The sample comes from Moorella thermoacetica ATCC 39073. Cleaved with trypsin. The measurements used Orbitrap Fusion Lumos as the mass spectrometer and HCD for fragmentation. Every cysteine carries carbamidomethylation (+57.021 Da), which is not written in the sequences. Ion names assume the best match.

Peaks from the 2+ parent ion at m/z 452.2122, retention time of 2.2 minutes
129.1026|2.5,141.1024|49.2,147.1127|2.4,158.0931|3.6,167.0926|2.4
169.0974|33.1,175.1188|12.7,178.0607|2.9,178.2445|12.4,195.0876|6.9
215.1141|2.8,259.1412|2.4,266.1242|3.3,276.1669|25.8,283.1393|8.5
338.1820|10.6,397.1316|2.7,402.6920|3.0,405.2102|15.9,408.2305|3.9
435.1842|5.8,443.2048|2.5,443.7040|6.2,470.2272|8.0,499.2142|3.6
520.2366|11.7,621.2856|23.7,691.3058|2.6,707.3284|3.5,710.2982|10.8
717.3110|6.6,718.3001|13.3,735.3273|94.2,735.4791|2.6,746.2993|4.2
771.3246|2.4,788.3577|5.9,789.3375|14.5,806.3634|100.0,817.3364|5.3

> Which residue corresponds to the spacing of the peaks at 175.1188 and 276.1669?
Subtraction gives 101.0481, which matches the residue mass of threonine (T) (101.0477).

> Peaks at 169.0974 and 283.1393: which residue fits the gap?
The residue matching the gap of 114.0419 is asparagine (N), residue mass 114.0429.

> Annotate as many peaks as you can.
y1	175.1188
y2	276.1669
y3	405.2102
y4	520.2366
y5	621.2856
y6	735.3273
y7	806.3634
b2	169.0974
b3	283.1393
b5	499.2142
y1-NH3	158.0931
y2-NH3	259.1412
y6-H2O	717.3110
y6-NH3	718.3001
y7-H2O	788.3577
y7-NH3	789.3375
a2	141.1024
prec-H2O++	443.2048
prec-NH3++	443.7040

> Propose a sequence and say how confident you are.
#1 PANTDETR (confident)

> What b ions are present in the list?
b2, b3 and b5.

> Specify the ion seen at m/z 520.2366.
Peak at m/z 520.2366, assigned y4: the last 4 residues (DETR), charge 1+.

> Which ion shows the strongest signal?
Peak m/z 806.3634 -> y7: the last 7 residues (ANTDETR), charge 1+.

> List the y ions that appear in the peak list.
y1, y2, y3, y4, y5, y6 and y7.